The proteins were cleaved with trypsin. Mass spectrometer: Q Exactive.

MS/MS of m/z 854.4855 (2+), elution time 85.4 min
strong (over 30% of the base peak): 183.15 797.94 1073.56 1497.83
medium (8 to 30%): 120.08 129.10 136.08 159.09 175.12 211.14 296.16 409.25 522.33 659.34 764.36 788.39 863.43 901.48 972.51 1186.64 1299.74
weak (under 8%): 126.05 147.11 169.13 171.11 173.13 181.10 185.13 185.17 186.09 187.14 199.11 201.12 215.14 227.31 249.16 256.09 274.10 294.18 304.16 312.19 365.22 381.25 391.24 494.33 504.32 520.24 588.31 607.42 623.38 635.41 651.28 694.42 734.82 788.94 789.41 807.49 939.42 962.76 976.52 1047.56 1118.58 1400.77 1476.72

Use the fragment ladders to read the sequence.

The precursor at m/z 854.4855 with charge 2+ has a neutral mass of 1706.956 Da.

The y ions, taken from the C-terminus, build up from water plus a proton (19.018):
y1 175.12: +156.10 = R
y2 304.16: +129.04 = E
y 588.31: +284.15 = maybe Q + R; order not shown
y 659.34: +71.03 = A
y 788.39: +129.05 = E
y 901.48: +113.09 = L/I
y 972.51: +71.03 = A
y 1073.56: +101.05 = T
y 1186.64: +113.08 = L/I
y 1299.74: +113.10 = L/I
y 1400.77: +101.03 = T
y 1497.83: +97.06 = P
From the last y ion up to MH+: 210.13 = maybe L/I + P; order not shown

The b series goes from the N-terminus, and its starting value is a proton (1.007):
b2 211.14: +210.13 = maybe L/I + P; order not shown
b4 409.25: +198.11 = maybe P + T; order not shown
b5 522.33: +113.08 = L/I
b6 635.41: +113.08 = L/I
b8 807.49: +172.08 = maybe A + T; order not shown

The steps fix {210.13}PTLLTALEA{284.15}ER, where a mass stands for residues that they leave open. Each L may be isoleucine.

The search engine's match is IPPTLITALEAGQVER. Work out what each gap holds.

Gap 210.13 -> IP (210.137)
Gap 284.15 -> GQV (284.148)
The whole peptide comes to 1706.957 Da, against 1706.956 measured.

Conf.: secure
Assignments: 175.12 is y1, 304.16 is y2, 588.31 is y5, 659.34 is y6, 788.39 is y7, 901.48 is y8, 972.51 is y9, 1073.56 is y10, 1186.64 is y11, 1299.74 is y12, 1400.77 is y13, 1497.83 is y14, 797.94 is y15^2, 211.14 is b2, 409.25 is b4, 522.33 is b5, 635.41 is b6, 807.49 is b8, 788.94 is y15-18^2, 391.24 is b4-18, 504.32 is b5-18, 183.15 is a2, 381.25 is a4, 494.33 is a5, 607.42 is a6, 171.11 is int PT-28, 181.10 is int PT-18, 185.13 is int AL, 186.09 is int GQ, 187.14 is int TL-28, 199.11 is int PT, 215.14 is int TL, 294.18 is int PTL-18, 296.16 is int PPT, 312.19 is int PTL, 623.38 is int PPTLIT